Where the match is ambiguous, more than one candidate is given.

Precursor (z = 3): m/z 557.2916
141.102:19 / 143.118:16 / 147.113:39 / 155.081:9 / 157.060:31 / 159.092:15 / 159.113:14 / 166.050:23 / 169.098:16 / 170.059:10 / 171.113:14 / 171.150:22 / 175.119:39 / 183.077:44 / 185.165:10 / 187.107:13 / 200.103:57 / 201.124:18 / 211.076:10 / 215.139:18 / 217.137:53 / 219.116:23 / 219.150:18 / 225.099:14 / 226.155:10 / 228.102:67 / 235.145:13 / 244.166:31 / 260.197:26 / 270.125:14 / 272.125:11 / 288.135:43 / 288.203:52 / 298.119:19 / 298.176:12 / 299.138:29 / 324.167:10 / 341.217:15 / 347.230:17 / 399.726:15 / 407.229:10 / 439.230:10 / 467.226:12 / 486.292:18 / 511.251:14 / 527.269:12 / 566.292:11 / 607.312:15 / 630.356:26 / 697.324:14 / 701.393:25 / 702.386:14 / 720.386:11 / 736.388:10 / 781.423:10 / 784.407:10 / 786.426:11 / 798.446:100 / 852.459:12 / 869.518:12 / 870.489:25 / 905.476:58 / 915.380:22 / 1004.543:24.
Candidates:
#1 AQLESHVGQLMESLK (secure)
PTMs: none
Calculated monoisotopic mass: 1668.8505 Da
Precursor error: +1.5 ppm
Bonds covered: 7 of 14
Protein's organism: Rattus norvegicus
Precursor neutral mass: 1668.853 Da
Residues whose order the peaks leave open: A1-Q2, L3-H6, G8-L10, M11-E12
Ion assignments: 905.476 [y8], 200.103 [b2], 183.077 [b2-NH3], 147.113 [y1], 260.197 [y2], 1004.543 [y9], 347.230 [y3], 607.312 [y5], 697.324 [b13-NH3 2+], 511.251 [b5-H2O], 702.386 [y6-H2O], 467.226 [b9-NH3 2+], 324.167 [internal SHV]

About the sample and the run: The origin of the sample is Rattus norvegicus. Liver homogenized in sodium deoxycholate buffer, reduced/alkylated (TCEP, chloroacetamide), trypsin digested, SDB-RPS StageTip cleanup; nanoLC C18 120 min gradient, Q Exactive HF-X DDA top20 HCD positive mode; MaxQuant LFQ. Recorded for this sample: strain: Sprague-Dawley; material: liver; treatment: none (standard diet alone); dose: 0 mg/kg body weight; medium: standard diet; time: 12 weeks. Peptides were produced with trypsin as the protease. Method used for fragmentation: HCD.